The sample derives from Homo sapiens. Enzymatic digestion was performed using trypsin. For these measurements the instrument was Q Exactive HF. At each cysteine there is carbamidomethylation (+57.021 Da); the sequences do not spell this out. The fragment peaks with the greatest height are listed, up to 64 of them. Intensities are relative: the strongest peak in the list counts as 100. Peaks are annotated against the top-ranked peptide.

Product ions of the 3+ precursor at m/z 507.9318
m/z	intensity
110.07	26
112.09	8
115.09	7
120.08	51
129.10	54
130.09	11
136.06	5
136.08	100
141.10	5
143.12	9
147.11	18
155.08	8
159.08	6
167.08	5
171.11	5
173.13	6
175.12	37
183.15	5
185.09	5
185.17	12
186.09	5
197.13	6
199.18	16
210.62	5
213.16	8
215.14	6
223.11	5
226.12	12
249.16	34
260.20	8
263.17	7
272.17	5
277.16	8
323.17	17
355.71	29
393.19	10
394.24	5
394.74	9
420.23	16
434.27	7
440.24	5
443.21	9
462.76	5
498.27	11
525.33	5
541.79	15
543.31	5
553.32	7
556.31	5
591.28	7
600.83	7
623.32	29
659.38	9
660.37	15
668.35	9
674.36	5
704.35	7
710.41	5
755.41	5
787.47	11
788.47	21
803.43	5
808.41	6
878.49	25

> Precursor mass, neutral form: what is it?
The m/z less the proton mass (1.00728), all multiplied by 3, is 1520.774 Da.

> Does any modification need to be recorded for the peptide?
No, none.

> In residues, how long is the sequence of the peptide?
The peptide has 13 residues.

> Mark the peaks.
175.12 is y(1) +R | 525.33 is y(4) +PPR | 263.17 is y(4)++ | 710.41 is y(6) +GQ | 355.71 is y(6)++ | 462.76 is y(8)++ +VD | 498.27 is y(9)++ +A | 541.79 is y(10)++ +S | 623.32 is y(11)++ +Y | 277.16 is b(2) +YL | 808.41 is y(7)-NH3 | 249.16 is a(2) | 323.17 is internal-QPP | 112.09 is immonium R-NH3 | 136.08 is immonium Y

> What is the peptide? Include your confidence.
YLYSAVDGQPPRR (prob. 99%)

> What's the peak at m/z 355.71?
m/z 355.71 is due to y(6)++, that is, the last 6 residues (GQPPRR), charge 2+.

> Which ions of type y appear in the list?
y1, y4, y6, y8, y9, y10 and y11.

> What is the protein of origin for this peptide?
Chondroitin sulfate synthase 1 (CHSY1, Q86X52), residues 383 to 395.